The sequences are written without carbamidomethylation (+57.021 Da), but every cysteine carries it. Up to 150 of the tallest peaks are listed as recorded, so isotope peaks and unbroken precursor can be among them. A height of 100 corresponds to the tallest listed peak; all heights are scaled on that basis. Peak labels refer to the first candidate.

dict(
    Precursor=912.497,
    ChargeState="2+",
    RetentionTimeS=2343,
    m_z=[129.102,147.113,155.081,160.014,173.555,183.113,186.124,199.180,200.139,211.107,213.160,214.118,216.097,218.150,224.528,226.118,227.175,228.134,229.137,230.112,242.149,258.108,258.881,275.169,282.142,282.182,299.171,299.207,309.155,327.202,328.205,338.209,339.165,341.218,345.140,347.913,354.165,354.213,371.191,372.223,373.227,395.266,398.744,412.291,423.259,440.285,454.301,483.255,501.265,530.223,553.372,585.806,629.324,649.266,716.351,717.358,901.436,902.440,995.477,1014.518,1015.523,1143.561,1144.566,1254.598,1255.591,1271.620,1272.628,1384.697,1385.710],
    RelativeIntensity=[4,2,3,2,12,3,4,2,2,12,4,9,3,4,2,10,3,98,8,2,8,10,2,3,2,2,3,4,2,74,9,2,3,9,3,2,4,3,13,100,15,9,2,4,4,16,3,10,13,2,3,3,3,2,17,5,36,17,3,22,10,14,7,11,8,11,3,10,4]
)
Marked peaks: 147.113 [y1 +K], 218.150 [y2 +A], 275.169 [y3 +G], 372.223 [y4 +P], 501.265 [y5 +E], 629.324 [y6 +Q], 716.351 [y7 +S], 901.436 [y9 +GQ], 1014.518 [y10 +I], 1143.561 [y11 +E], 1271.620 [y12 +Q], 1384.697 [y13 +L], 228.134 [b2 +LN], 327.202 [b3 +V], 440.285 [b4 +L], 553.372 [b5 +L], 129.102 [y1-H2O], 354.213 [y4-H2O], 483.255 [y5-H2O], 1254.598 [y12-NH3], 211.107 [b2-NH3], 423.259 [b4-NH3], 200.139 [a2], 299.207 [a3], 412.291 [a4], 155.081 [PG internal], 186.124 [NV-CO internal], 199.180 [LL-CO internal], 213.160 [VL internal], 214.118 [NV internal], 216.097 [QS internal], 226.118 [PGA internal], 227.175 [LL internal], 230.112 [QE-CO internal], 242.149 [LQ internal], 258.108 [QE internal], 299.171 [IGQ internal], 345.140 [SQE internal], 371.191 [LQE internal], 454.301 [VLLQ internal], 229.137 [b2 iso1], 328.205 [b3 iso1], 373.227 [y4 iso1], 717.358 [y7 iso1], 902.440 [y9 iso1], 1015.523 [y10 iso1], 1144.566 [y11 iso1], 1255.591 [y12-NH3 iso1], 1272.628 [y12 iso1], 1385.710 [y13 iso1]
Sequence: LNVLLQEIGQSQEPGAK (prob. 0.99)
Molecular formula: C79H134N22O27; Monoisotopic mass: 1822.9789 Da; Bonds covered: 14 of 16; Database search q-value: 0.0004; Neutral mass: 1822.979 Da

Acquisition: The sample was digested using trypsin. The experiment used Orbitrap Fusion as its mass spectrometer.